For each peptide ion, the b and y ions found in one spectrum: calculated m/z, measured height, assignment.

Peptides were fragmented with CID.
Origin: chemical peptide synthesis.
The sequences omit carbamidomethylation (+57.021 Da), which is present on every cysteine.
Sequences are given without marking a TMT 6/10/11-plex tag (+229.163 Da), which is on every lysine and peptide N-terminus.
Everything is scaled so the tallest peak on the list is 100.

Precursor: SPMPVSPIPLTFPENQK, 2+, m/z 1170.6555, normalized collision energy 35
1302.725;100% (y9)
844.473;67% (y5)
1038.586;50% (b8)
1512.862;41% (y11)
1599.894;30% (y12)
828.449;28% (b6)
741.417;27% (b5)
545.295;24% (b3)
991.541;24% (y6)
1092.589;24% (y7)
1796.016;20% (y14)
1496.838;18% (b12)
618.377;12% (y3)
898.511;12% (y14²⁺)
1349.770;10% (b11)
1248.722;9% (b10)
1012.558;8% (y16²⁺)
800.451;7% (y12²⁺)
651.866;6% (y9²⁺)
376.276;4% (y1)
504.334;4% (y2)
642.348;4% (b4)
925.501;4% (b7)
1415.810;4% (y10)
1722.934;4% (b14)
756.935;3% (y11²⁺)
1205.673;3% (y8)
747.420;2% (y4)
1698.963;2% (y13)
1836.977;2% (b15)
1965.035;2% (b16)
964.032;1% (y15²⁺)

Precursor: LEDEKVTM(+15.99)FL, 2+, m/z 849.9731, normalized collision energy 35
587.324;100% (b3)
784.426;84% (b9²⁺)
678.850;58% (y9²⁺)
710.892;51% (b8²⁺)
1112.622;37% (y7)
637.374;22% (b7²⁺)
586.850;19% (b6²⁺)
472.297;16% (b2)
716.366;14% (b4)
556.815;12% (y7²⁺)
1172.693;11% (b6)
537.316;9% (b5²⁺)
343.254;8% (b1)
1227.649;8% (y8)
983.580;7% (y6)
1356.692;7% (y9)
1073.624;5% (b5)
1273.740;4% (b7)
492.293;2% (y6²⁺)
527.253;2% (y4)
614.328;2% (y8²⁺)
626.322;2% (y5)
426.206;1% (y3)

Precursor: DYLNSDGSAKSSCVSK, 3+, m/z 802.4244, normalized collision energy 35
735.387;100% (b4)
734.913;68% (y10²⁺)
937.446;57% (b6)
1031.038;26% (y15²⁺)
892.964;17% (y13²⁺)
896.471;15% (y6)
345.197;13% (b1)
463.308;10% (y2)
508.260;10% (b2)
621.345;9% (b3)
755.401;9% (b10²⁺)
922.448;9% (b13²⁺)
627.368;8% (y7²⁺)
949.506;7% (y14²⁺)
971.983;7% (b14²⁺)
722.407;6% (y4)
809.439;6% (y5)
1015.499;6% (b15²⁺)
376.276;5% (y1)
562.376;5% (y3)
835.943;5% (y12²⁺)
662.887;4% (y8²⁺)
706.403;4% (y9²⁺)
842.433;4% (b12²⁺)
1081.500;4% (b8)
822.419;3% (b5)
792.427;2% (y11²⁺)
994.468;2% (b7)
1152.537;2% (b9)
1253.729;2% (y7)
1468.819;1% (y10)

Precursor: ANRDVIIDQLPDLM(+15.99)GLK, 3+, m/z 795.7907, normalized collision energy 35
563.825;100% (b8²⁺)
684.396;97% (b10²⁺)
627.854;43% (b9²⁺)
1018.580;36% (y7)
509.794;23% (y7²⁺)
546.381;18% (y3)
1367.784;17% (b10)
920.495;12% (b14²⁺)
1259.723;12% (y9)
376.276;9% (y1)
806.501;9% (y5)
343.693;8% (b4²⁺)
846.978;8% (b13²⁺)
693.417;6% (y4)
1005.548;6% (b16²⁺)
1126.642;5% (b8)
506.311;4% (b7²⁺)
921.528;4% (y6)
1011.615;4% (b7)
1254.700;4% (b9)
449.769;3% (b6²⁺)
489.360;3% (y2)
566.336;3% (y8²⁺)
630.365;3% (y9²⁺)
686.378;3% (b4)
732.922;3% (b11²⁺)
898.531;3% (b6)
949.006;3% (b15²⁺)
1131.665;1% (y8)

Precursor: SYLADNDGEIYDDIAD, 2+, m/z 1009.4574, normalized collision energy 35
1307.632;100% (b10)
1194.548;80% (b9)
664.387;37% (b4)
824.367;33% (y7)
893.457;32% (b6)
1470.695;28% (b11)
593.350;27% (b3)
711.283;27% (y6)
1700.749;22% (b13)
953.410;20% (y8)
1701.713;18% (y15)
480.266;17% (b2)
779.414;17% (b5)
1354.528;15% (y12)
1425.565;12% (y13)
1239.501;10% (y11)
548.220;5% (y5)
1065.505;5% (b8)
1125.458;5% (y10)
1538.649;5% (y14)
1585.722;5% (b12)
433.193;3% (y4)

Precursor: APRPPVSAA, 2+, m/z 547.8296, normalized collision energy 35
794.452;100% (y8)
301.207;40% (b1)
503.306;36% (b8²⁺)
541.298;32% (y6)
467.787;22% (b7²⁺)
554.361;10% (b3)
424.271;9% (b6²⁺)
847.535;6% (b6)
444.245;4% (y5)
934.567;4% (b7)
248.124;3% (y3)
374.737;3% (b5²⁺)
398.260;3% (b2)
697.399;3% (y7)

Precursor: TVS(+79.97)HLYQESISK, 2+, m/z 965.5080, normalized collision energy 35
777.874;100% (b11²⁺)
1333.731;74% (y9)
1083.588;60% (y7)
376.276;58% (y1)
920.525;58% (y6)
663.424;45% (y4)
463.308;35% (y2)
792.466;30% (y5)
430.286;28% (b2)
847.428;27% (b5)
1196.672;24% (y8)
542.298;21% (y7²⁺)
1267.592;19% (b8)
576.392;18% (y3)
750.868;16% (y10²⁺)
331.218;14% (b1)
1010.491;14% (b6)
1138.550;13% (b7)
734.344;11% (b4)
800.403;11% (y11²⁺)
1500.730;10% (y10)
634.300;7% (b8²⁺)
1554.740;7% (b11)
505.749;5% (b6²⁺)
667.369;5% (y9²⁺)
677.816;5% (b9²⁺)
1354.624;4% (b9)
597.285;3% (b3)
569.778;2% (b7²⁺)
1467.708;2% (b10)
1599.798;2% (y11)
460.766;1% (y6²⁺)

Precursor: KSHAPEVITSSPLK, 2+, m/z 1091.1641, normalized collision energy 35
1299.772;100% (y10)
882.556;84% (b4)
811.519;63% (b3)
586.413;56% (y3)
861.524;43% (y6)
587.428;41% (b1)
1320.804;35% (b8)
974.608;27% (y7)
1370.809;27% (y11)
673.445;26% (y4)
1207.720;26% (b7)
1594.900;26% (y13)
1073.677;25% (y8)
760.477;24% (y5)
1595.916;23% (b11)
1108.651;22% (b6)
674.460;20% (b2)
376.276;19% (y1)
1507.868;17% (y12)
1806.053;13% (b13)
660.906;11% (b8²⁺)
1508.884;8% (b10)
903.530;5% (b13²⁺)
604.364;3% (b7²⁺)
754.945;2% (b10²⁺)
846.988;2% (b12²⁺)
1421.852;2% (b9)

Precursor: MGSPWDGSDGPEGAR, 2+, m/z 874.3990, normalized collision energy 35
586.294;100% (y6)
903.423;83% (b6)
845.375;78% (y9)
1162.504;74% (b9)
505.264;15% (b3)
1243.534;10% (y12)
303.178;9% (y3)
788.353;7% (y8)
960.402;6% (y10)
361.211;5% (b1)
1445.620;5% (b12)
418.232;4% (b2)
1387.587;4% (y14)
1047.477;3% (b8)
1573.679;3% (b14)
701.321;2% (y7)
1146.481;2% (y11)
1330.566;2% (y13)
529.273;1% (y5)
602.317;1% (b4)
665.787;1% (y13²⁺)
1219.525;1% (b10)
1502.642;1% (b13)

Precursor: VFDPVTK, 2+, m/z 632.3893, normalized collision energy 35
673.445;100% (y4)
591.334;99% (b3)
576.392;14% (y3)
935.540;11% (y6)
329.239;9% (b1)
477.323;9% (y2)
476.307;6% (b2)
788.472;6% (y5)
376.276;5% (y1)
787.455;3% (b5)
888.503;1% (b6)

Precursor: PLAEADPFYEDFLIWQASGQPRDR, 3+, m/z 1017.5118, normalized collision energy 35
1113.042;100% (y18²⁺)
826.451;49% (b6)
787.415;28% (y13²⁺)
1438.708;11% (b23²⁺)
640.387;7% (b4)
844.929;6% (y14²⁺)
1477.705;6% (b11)
711.424;5% (b5)
1306.114;5% (y22²⁺)
440.307;4% (b2)
511.344;4% (b3)
990.982;4% (y16²⁺)
1070.572;4% (b8)
1270.596;3% (y21²⁺)
1362.678;3% (b10)
909.450;2% (y15²⁺)
923.504;2% (b7)
1170.556;2% (y19²⁺)
1206.074;2% (y20²⁺)
1233.635;2% (b9)
600.797;1% (y10²⁺)
713.881;1% (y12²⁺)
815.412;1% (y7)
886.449;1% (y8)
1200.587;1% (y10)
1381.195;1% (b22²⁺)
1850.941;1% (b14)

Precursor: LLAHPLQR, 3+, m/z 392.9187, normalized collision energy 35
513.314;100% (y4)
257.161;76% (y4²⁺)
527.375;76% (b3)
332.721;41% (b4²⁺)
664.434;28% (b4)
416.262;13% (y3)
303.178;12% (y2)
325.690;5% (y5²⁺)
456.338;4% (b2)
501.819;4% (b7²⁺)
417.751;3% (y7²⁺)
437.789;3% (b6²⁺)
175.119;2% (y1)
343.254;1% (b1)
381.247;1% (b5²⁺)

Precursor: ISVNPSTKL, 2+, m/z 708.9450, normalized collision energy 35
643.398;100% (b4)
774.492;68% (y5)
1074.636;44% (y8)
888.535;39% (y6)
430.286;23% (b2)
677.440;22% (y4)
529.355;21% (b3)
343.254;19% (b1)
987.604;13% (y7)
489.360;10% (y2)
590.407;7% (y3)
827.482;5% (b6)
928.530;5% (b7)
740.450;2% (b5)